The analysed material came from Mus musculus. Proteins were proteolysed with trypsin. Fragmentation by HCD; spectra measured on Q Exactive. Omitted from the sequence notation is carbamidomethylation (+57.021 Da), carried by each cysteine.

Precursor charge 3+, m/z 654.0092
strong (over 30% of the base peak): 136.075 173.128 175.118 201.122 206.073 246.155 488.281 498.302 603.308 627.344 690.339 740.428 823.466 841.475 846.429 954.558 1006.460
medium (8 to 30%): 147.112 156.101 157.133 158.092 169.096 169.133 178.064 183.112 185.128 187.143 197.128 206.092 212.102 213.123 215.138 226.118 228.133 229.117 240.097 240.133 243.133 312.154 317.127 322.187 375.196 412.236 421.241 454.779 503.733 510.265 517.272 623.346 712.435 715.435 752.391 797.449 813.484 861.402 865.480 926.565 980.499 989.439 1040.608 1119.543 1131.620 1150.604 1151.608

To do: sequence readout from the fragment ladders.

Precursor neutral mass is 1959.006 Da (m/z 654.0092, charge state 3+).

Reading from the C-terminal end, the y series starts at water plus a proton (19.018):
y1 175.118: +156.100 = R
y2 246.155: +71.037 = A
y3 375.196: +129.041 = E
y4 488.281: +113.085 = L/I
y5 603.308: +115.027 = D
y6 690.339: +87.031 = S
y 846.429: +156.090 = a gap, perhaps R, or G + V
y 1006.460: +160.031 = C(+57.02)
y 1119.543: +113.083 = L/I
The gap from the last y ion to the whole peptide (MH+) is 840.47, which corresponds to unidentified residues

The b ions, taken from the N-terminus, build up from a proton (1.007):
b 498.302: +497.295 = unidentified residues
b 627.344: +129.042 = E
b 740.428: +113.084 = L/I
b 841.475: +101.047 = T
b 954.558: +113.083 = L/I

From these steps alone: (497.295 Da)ELTLC(156.090 Da)SDLEAR. Read L as L or I.

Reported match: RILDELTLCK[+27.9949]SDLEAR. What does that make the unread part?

RILD weighs 497.296, for the gap of 497.295.
K[+27.9949] weighs 156.090, for the gap of 156.090.
The peptide's calculated mass is 1959.010 Da.

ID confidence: 90%
Fragment annotation: 1006.460 -> y8 | 690.339 -> y6 | 627.344 -> b5 | 846.429 -> y7 | 823.466 -> b7-H2O | 841.475 -> b7 | 175.118 -> y1 | 201.122 -> internal-LD-CO | 488.281 -> y4 | 246.155 -> y2 | 740.428 -> b6 | 498.302 -> b4 | 603.308 -> y5 | 954.558 -> b8 | 1119.543 -> y9 | 229.117 -> internal-LD | 926.565 -> a8 | 375.196 -> y3 | 197.128 -> internal-LT-H2O | 187.143 -> internal-LT-CO | 412.236 -> b7-H2O²⁺ | 215.138 -> internal-LT | 813.484 -> a7 | 158.092 -> y1-NH3 | 243.133 -> internal-EL | 503.733 -> y8²⁺ | 712.435 -> a6 | 421.241 -> b7²⁺ | 317.127 -> internal-CK[+27.9949] | 989.439 -> y8-NH3